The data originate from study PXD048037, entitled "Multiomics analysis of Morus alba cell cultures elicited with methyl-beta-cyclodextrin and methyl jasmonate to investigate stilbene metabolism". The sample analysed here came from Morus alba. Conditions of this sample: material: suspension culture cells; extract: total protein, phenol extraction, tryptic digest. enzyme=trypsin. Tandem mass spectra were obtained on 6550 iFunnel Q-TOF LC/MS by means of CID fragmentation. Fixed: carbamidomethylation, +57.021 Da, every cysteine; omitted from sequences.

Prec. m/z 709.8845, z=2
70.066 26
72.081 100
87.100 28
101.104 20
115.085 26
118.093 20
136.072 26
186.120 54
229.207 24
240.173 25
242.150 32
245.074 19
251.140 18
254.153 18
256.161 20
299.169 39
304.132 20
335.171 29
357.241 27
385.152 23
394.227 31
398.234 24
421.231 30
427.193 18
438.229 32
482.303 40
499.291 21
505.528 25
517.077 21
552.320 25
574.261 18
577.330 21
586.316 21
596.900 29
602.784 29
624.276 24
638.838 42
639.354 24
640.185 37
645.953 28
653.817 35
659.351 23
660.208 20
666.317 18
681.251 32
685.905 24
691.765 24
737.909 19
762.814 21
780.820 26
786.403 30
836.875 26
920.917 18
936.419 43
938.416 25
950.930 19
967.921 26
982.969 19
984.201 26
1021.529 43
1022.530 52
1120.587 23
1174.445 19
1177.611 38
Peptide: AAVGVTDEVLAFAR, 90%
Calculated monoisotopic mass: 1417.7565 Da
Backbone bonds with an ion: 6 of 13
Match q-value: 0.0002
Protein match: BSD domain-containing protein (L484_013005, W9S629)
Measured neutral mass: 1417.754 Da
Ion assignments:
immonium V: 72.08
y9 M+1: 1022.53
y9: 1021.53
y12 2+: 638.84
b4: 299.17
y11: 1177.61
b3: 242.15
y7-H2O 2+: 394.23
a2: 115.09
b5: 398.23
y10: 1120.59
b6: 499.29
y5: 577.33
internal VGV: 256.16